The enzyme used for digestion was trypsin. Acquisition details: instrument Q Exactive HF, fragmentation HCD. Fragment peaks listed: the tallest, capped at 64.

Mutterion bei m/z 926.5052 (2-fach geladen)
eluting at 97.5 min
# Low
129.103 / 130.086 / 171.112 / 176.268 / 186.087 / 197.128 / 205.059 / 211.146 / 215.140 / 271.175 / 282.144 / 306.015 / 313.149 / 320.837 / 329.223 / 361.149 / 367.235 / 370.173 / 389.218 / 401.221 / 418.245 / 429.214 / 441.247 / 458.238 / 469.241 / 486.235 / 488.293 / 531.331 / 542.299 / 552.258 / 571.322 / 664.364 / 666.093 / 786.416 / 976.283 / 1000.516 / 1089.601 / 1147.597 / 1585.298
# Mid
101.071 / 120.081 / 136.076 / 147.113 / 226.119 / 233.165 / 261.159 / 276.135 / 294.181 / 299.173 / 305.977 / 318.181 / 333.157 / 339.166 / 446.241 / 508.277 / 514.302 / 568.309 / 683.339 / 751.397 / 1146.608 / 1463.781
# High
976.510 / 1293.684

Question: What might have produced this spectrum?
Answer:
* IFQGIFGLPQSGVVDFK, 0.99

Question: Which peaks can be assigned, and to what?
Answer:
976.510: y9+
1293.684: y12+
120.081: imm F
446.241: b4+
1146.608: y11+
233.165: a2+
299.173: internal-QGI
276.135: internal-FQ
751.397: y7+
333.157: internal-FQG
294.181: y2+
508.277: y4+
226.119: internal-PQ
1463.781: y14+
101.071: imm Q
261.159: b2+
318.181: internal-GIF
147.113: y1+
568.309: internal-PQSGVV
664.364: y6+
469.241: internal-PQSGV
1089.601: y10+
186.087: internal-QG
389.218: b3+
418.245: a4+
429.214: b4-NH3+
129.103: y1-H2O+
370.173: internal-PQSG
130.086: y1-NH3+
171.112: internal-GI
542.299: b5-NH3+
313.149: internal-PQS
211.146: internal-LP

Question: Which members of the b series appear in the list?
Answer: b2, b3 and b4.

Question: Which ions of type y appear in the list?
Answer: y1, y2, y4, y6, y7, y9, y10, y11, y12 and y14.

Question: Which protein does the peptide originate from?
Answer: Spore cortex-lytic enzyme pre-pro-form (sleC, Q188Z5), residues 385 to 401.